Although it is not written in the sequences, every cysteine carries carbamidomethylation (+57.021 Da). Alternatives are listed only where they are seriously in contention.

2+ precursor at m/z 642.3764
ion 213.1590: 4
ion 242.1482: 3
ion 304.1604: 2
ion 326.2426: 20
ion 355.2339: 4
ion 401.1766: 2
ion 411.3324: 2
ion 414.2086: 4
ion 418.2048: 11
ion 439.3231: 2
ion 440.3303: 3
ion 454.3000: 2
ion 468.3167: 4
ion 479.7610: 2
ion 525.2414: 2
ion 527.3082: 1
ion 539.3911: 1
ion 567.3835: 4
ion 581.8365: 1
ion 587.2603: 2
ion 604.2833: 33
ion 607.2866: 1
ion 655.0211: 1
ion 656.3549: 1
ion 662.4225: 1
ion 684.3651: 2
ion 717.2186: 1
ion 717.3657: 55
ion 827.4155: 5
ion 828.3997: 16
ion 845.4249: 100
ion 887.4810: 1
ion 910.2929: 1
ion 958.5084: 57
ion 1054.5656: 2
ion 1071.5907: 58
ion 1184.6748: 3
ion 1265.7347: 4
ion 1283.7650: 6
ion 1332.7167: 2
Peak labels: 717.3657 y7 | 887.4810 y9 +AV | 958.5084 y10 +A | 479.7610 y10++ | 1071.5907 y11 +L | 1184.6748 y12 +L | 213.1590 b2 +VL | 326.2426 b3 +L | 468.3167 b5 +AA | 567.3835 b6 +V | 1054.5656 y11-NH3 | 539.3911 a6 | 242.1482 AAV internal | 355.2339 LAAV internal
Sequence: VLLAAVACT(-h2o)KAGK, probability 15%; VLLAAAVCT(-h2o)KAGK, probability 10%
Precursor neutral mass: 1282.738 Da

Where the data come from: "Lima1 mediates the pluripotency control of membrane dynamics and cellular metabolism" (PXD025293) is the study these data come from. The sample was taken from Mus musculus. Proximity-biotinylated lysates (1 mg) digested with LysC/trypsin; biotinylated peptides enriched with anti-biotin antibody beads; C18 Stage tips; nanoElute C18 90 min gradient; timsTOF Pro positive mode PASEF. Sample details: treatment: proximity-dependent biotinylation of Lima1 interactors; extract: anti-biotin antibody enrichment of biotinylated peptides. Peptides were generated by digestion with trypsin. Acquired on timsTOF Pro. These are deconvoluted peaks, so an ion of higher charge, the precursor included, can appear at its 1+ m/z.